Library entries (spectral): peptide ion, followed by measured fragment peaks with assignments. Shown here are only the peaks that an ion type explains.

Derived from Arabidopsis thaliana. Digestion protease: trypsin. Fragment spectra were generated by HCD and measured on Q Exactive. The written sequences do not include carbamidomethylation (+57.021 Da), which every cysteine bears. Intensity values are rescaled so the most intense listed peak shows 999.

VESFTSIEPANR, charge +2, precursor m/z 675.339
120.0804 163 imm(F)
158.0918 129 y1-17
175.1188 980 y1
201.1234 591 a2
229.1169 583 b2
272.1346 168 y2-17
316.1516 105 b3
457.2527 999 y4
586.2950 505 y5
699.3755 178 y6
786.4131 536 y7
887.4631 531 y8
1121.5591 528 y10
Confidence: confident

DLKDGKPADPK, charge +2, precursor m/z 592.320
129.1025 698 y1-18
130.0863 43 y1-17
147.1131 191 y1
201.1235 182 a2
226.1557 209 y2-18
244.1658 999 y2
284.1245 43 int(PAD)
472.2448 39 b4
527.2850 47 y5
657.3605 101 b6
825.4437 51 b8
827.4300 113 y8
940.4771 235 b9
Confidence: confident

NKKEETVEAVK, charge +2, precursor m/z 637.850
129.1023 999 y1-18
130.0859 202 y1-17
147.1127 317 y1
225.1337 63 b2-18
226.1185 365 b2-17
243.1452 51 b2
246.1809 158 y2
317.2161 78 y3
446.2581 56 y4
515.2643 69 b9^2
516.7822 63 y9^2
580.8286 57 y10^2
629.3400 170 precursor-17^2
646.3755 61 y6
775.4176 74 y7
904.4628 437 y8
1032.5546 402 y9
Confidence: confident